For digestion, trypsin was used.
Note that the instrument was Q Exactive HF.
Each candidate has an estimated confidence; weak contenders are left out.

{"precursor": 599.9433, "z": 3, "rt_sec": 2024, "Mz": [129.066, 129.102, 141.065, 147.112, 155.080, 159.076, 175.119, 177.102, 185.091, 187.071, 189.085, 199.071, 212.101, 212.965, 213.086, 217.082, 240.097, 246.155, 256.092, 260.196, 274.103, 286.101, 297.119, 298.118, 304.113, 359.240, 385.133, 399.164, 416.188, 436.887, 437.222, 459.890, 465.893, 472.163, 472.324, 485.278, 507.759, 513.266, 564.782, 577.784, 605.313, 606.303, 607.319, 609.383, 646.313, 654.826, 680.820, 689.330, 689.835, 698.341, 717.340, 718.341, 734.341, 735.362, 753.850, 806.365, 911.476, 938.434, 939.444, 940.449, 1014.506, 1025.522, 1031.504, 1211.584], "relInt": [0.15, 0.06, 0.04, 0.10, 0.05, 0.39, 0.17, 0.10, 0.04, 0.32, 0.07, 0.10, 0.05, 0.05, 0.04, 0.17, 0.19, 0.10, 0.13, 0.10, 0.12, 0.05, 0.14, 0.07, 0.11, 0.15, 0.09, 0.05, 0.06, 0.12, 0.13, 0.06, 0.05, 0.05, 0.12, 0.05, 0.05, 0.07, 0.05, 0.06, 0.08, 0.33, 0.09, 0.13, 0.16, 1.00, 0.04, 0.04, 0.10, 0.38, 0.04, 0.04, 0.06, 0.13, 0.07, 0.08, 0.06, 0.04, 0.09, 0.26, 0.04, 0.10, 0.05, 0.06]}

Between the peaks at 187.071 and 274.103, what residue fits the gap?
They sit 87.032 apart, and that matches serine (S) (residue mass 87.032).

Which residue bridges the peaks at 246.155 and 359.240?
The spacing of 113.085 matches leucine or isoleucine (L/I), whose residue mass is 113.084.

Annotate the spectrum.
[(155.08, "internal-PG"), (159.08, "a2"), (175.12, "y1"), (185.09, "internal-SP"), (187.07, "b2"), (189.09, "internal-SE-CO"), (199.07, "internal-SE-H2O"), (217.08, "internal-SE"), (246.16, "y2"), (256.09, "b3-H2O"), (274.10, "b3"), (286.10, "internal-SES-H2O"), (304.11, "internal-SES"), (359.24, "y3"), (385.13, "b4-H2O"), (472.16, "b5-H2O"), (472.32, "y4"), (513.27, "y8++"), (577.78, "y9++"), (606.30, "y10++"), (609.38, "y5"), (646.31, "y11-NH3++"), (654.83, "y11++"), (689.33, "y12-H2O++"), (689.84, "y12-NH3++"), (698.34, "y12++"), (753.85, "y13-H2O++"), (806.37, "y14++"), (911.48, "y7"), (1025.52, "y8"), (1211.58, "y10")]

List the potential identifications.
DASESPGENC(pam)QHLLAR, secure, 99%

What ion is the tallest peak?
The ion y11++ gives the peak at m/z 654.826; it corresponds to the last 11 residues (PGENCQHLLAR), charge 2+.

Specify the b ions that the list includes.
b2 and b3.